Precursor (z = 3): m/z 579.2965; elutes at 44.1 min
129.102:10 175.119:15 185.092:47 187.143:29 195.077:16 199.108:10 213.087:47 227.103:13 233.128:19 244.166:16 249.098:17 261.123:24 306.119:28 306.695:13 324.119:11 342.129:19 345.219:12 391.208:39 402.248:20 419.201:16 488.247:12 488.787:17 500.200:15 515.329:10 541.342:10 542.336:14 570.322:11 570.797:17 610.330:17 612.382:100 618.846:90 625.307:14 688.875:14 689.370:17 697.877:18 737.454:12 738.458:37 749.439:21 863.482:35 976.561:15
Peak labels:
612.382: y6
618.846: y11++
185.092: a2
213.087: b2
863.482: y8
261.123: internal PY
749.439: y7
402.248: y4
342.129: b3
233.128: internal PY-CO
697.877: y13++
689.370: y13-NH3++
488.787: y9++
610.330: y11-NH3++
195.077: b2-H2O
976.561: y9
175.119: y1
500.200: b5
688.875: y13-H2O++
625.307: internal PYINH
227.103: internal PE
306.695: y6++
488.247: internal PYIN
570.322: y10++
324.119: b3-H2O
515.329: y5
199.108: internal TP
Candidate sequences:
1. DPEGTPYINHPIGVAR (0.99)
PTMs: none
Calculated monoisotopic mass: 1734.8689 Da
Mass error: -0.7 ppm
Bond coverage: 11 of 15
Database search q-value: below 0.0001
Protein: Guanosine-3',5'-bis(diphosphate) 3'-pyrophosphohydrolase MESH1 (HDDC3, F1MR07)
Protein positions: 26-41
Species: Bos taurus
Order not shown by the fragments: D1-P2, G4-T5, G13-A15

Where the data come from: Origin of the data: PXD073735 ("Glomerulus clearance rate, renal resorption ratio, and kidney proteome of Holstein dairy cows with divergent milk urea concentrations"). This sample is of Bos taurus origin. Digestion: trypsin. Note that the instrument was Q Exactive HF.